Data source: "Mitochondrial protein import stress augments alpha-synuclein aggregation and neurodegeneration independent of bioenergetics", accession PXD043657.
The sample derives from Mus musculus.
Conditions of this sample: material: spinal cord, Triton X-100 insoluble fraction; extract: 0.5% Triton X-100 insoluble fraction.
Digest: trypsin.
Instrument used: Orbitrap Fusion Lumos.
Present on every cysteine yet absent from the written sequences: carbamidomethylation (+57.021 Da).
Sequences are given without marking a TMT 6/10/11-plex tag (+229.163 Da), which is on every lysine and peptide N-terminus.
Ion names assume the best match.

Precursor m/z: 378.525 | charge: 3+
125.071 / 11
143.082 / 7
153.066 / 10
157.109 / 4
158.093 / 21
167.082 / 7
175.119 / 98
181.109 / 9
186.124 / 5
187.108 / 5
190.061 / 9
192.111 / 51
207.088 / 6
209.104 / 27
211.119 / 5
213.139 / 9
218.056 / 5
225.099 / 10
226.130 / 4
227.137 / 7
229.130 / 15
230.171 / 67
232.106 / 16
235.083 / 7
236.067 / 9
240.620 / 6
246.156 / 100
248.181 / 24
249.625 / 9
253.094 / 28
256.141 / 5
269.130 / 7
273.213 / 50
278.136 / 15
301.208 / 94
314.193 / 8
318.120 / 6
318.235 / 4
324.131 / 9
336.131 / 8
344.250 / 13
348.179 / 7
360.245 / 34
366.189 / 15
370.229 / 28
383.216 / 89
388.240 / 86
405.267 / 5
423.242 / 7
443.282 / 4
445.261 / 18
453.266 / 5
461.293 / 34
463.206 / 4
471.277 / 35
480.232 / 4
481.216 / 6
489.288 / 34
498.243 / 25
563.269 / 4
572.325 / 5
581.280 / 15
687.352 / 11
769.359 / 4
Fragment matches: {"175.119": "y1", "246.156": "y2", "383.216": "y3", "192.111": "y3++", "498.243": "y4", "249.625": "y4++", "301.208": "b1", "388.240": "b2", "489.288": "b3", "480.232": "b7++", "157.109": "y1-H2O", "158.093": "y1-NH3", "229.130": "y2-NH3", "366.189": "y3-NH3", "481.216": "y4-NH3", "240.620": "y4-H2O++", "581.280": "y5-CH4SO", "769.359": "y7-CH4SO", "370.229": "b2-H2O", "471.277": "b3-H2O", "572.325": "b4-CH4SO", "687.352": "b5-CH4SO", "273.213": "a1", "360.245": "a2", "461.293": "a3", "181.109": "internal HA-CO", "209.104": "internal HA", "225.099": "internal DH-CO", "253.094": "internal DH", "324.131": "internal DHA", "230.171": "whole tag"}
Candidate: ASTM[+15.9949]DHAR
Confidence: secure, 99%
Modifications: oxidation on M4 | Molecular formula: C42[13C]4H77N14[15N]O16S | Matched intensity: 79% | Bonds covered: 7 of 7 | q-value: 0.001 | Termini: one end was not made by the enzyme